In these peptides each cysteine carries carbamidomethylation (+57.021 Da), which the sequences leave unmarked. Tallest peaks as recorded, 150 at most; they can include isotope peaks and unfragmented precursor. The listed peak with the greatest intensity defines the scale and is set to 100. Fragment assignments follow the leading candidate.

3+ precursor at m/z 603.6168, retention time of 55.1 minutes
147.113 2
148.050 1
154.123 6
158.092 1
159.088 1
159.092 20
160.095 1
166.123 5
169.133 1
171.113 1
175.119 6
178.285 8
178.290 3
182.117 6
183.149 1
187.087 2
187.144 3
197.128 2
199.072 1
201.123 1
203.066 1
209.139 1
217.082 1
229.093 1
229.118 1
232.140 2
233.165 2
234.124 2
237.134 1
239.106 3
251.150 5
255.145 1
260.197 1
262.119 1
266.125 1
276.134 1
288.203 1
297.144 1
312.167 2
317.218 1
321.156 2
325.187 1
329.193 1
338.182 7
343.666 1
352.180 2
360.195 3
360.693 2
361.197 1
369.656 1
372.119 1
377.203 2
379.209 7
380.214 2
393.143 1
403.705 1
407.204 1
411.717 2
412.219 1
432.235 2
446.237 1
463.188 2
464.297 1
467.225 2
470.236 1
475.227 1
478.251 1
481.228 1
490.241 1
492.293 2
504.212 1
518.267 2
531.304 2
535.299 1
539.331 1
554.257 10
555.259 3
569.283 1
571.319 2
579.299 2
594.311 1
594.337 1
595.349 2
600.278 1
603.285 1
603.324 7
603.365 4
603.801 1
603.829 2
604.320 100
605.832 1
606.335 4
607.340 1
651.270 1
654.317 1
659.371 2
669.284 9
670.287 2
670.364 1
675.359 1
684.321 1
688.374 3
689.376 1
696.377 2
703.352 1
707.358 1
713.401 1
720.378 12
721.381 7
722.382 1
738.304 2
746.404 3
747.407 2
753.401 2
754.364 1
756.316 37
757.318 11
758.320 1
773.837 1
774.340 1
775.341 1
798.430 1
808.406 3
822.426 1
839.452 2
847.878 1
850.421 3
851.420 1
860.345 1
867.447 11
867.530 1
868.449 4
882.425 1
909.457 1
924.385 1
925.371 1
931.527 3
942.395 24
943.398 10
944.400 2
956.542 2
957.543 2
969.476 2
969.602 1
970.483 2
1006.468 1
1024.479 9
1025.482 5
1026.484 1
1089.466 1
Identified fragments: y1-NH3 158.092 | Imm-W 159.092 | Imm-W M+1 160.095 | y1 175.119 | SE-H2O internal 199.072 | SD internal 203.066 | SE internal 217.082 | NN internal 229.093 | NF-CO internal 234.124 | b2 251.150 | NF internal 262.119 | HQ internal 266.125 | y2-NH3 321.156 | y2 338.182 | b6-NH3++ 352.180 | y6-H2O++ 369.656 | b3 379.209 | b3 M+1 380.214 | y7-NH3++ 463.188 | a4 464.297 | y3 467.225 | QINN internal 470.236 | b4 492.293 | y4 554.257 | y4 M+1 555.259 | b5 606.335 | b5 M+1 607.340 | y5-H2O 651.270 | y5 669.284 | y5 M+1 670.287 | b6-NH3 703.352 | b6 720.378 | b6 M+1 721.381 | b6 M+2 722.382 | y6-H2O 738.304 | y6 756.316 | y6 M+1 757.318 | y6 M+2 758.320 | a7 839.452 | b7-NH3 850.421 | b7-NH3 M+1 851.420 | b7 867.447 | b7 M+1 868.449 | y7-H2O 924.385 | y7-NH3 925.371 | y7 942.395 | y7 M+1 943.398 | y7 M+2 944.400 | y8 1089.466
Proposed sequence: LHQINNFWSDSEYR (99%)
Modifications: none | Formula: C81H113N23O25 | Theoretical neutral mass: 1807.8278 Da | Precursor mass error: +0.4 ppm | Intensity explained: 44% | Bonds covered: 12 of 13

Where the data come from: Biological source: Escherichia coli. The protease here was trypsin. Note that the instrument was Orbitrap Fusion Lumos.